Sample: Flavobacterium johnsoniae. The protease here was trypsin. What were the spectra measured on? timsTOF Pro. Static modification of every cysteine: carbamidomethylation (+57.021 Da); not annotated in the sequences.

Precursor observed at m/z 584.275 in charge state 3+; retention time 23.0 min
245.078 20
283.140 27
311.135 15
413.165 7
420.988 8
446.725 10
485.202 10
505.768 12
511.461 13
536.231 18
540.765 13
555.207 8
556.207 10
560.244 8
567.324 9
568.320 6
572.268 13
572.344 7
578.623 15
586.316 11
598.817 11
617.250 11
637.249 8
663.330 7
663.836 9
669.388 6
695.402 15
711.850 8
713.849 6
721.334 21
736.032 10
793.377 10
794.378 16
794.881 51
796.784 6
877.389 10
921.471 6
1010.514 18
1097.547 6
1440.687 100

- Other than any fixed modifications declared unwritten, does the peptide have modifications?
  Modifications to report: none.

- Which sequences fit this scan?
  - YFDEVSGEEKYKEK (very high)

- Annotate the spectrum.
  y12 at 1440.687, a2 at 283.140, int(DE) at 245.078, y8 at 1010.514, y13^2 at 794.378, b2 at 311.135, y5 at 695.402, y9-NH3^2 at 540.765, y8^2 at 505.768, y10^2 at 598.817, y11^2+i at 663.836, y4 at 567.324, b4 at 555.207, y12-H2O^2 at 711.850, y11^2 at 663.330, y9 at 1097.547

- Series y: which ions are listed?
  y4, y5, y8, y9, y10, y11, y12 and y13.

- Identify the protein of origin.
  Ancillary SecYEG translocon subunit/Cell division coordinator CpoB TPR domain-containing protein (BKM63_12280, A0A1J7BRK3), residues 196 to 209 (other genes whose proteins hold it: 1).

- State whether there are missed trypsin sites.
  Cleavage did not occur after K10 and K12; the total is 2.